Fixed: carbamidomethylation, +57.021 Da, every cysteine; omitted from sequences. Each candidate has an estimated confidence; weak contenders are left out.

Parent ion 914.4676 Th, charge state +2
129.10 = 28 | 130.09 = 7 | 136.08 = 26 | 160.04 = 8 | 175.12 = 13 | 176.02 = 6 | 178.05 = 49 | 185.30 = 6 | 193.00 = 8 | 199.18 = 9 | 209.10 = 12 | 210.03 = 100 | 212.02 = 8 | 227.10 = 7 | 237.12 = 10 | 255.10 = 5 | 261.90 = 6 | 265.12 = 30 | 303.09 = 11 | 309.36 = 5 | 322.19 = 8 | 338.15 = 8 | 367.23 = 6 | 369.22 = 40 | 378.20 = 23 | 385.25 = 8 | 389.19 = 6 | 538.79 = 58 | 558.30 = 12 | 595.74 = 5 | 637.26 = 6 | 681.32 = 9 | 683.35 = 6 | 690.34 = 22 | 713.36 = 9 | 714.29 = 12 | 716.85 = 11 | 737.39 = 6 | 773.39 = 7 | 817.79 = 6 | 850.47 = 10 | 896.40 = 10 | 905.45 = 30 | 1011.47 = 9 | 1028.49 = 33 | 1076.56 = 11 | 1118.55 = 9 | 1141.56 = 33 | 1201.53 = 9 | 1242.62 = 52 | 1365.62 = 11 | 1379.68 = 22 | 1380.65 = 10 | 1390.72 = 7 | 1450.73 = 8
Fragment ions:
136.08,Y immonium
175.12,y1
209.10,internal AH
237.12,a2
265.12,b2
322.19,internal LAH
369.22,y3
378.20,b3
690.34,y12^2
716.85,y13-H2O^2
773.39,y14-H2O^2
905.45,precursor-H2O^2
1011.47,b9-NH3
1028.49,y9
1141.56,y10
1242.62,y11
1379.68,y12
1450.73,y13
Interpretation: TYLAHTLNNTCVAPPR
Certainty: fairly confident
Competing matches: -
Precursor error: +6.0 ppm
Cleavages seen: 8 of 15
Neutral mass: 1826.921 Da

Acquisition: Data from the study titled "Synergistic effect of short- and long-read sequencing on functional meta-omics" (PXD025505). The study compares short-read, long-read and hybrid metagenomic assemblies for gene and protein prediction. For one human fecal sample from a healthy volunteer, metatranscriptomic and metaproteomic data were used to check the metagenome-based protein predictions. The single metaproteomic run is searched against the predicted protein databases. Recorded for this sample: organism: human gut metagenome; material: feces; clinical group: healthy; extract: protein fraction from sequential DNA/RNA/protein extraction, in-gel tryptic digest. Proteins were proteolysed with trypsin. Instrument for these spectra: Q Exactive HF.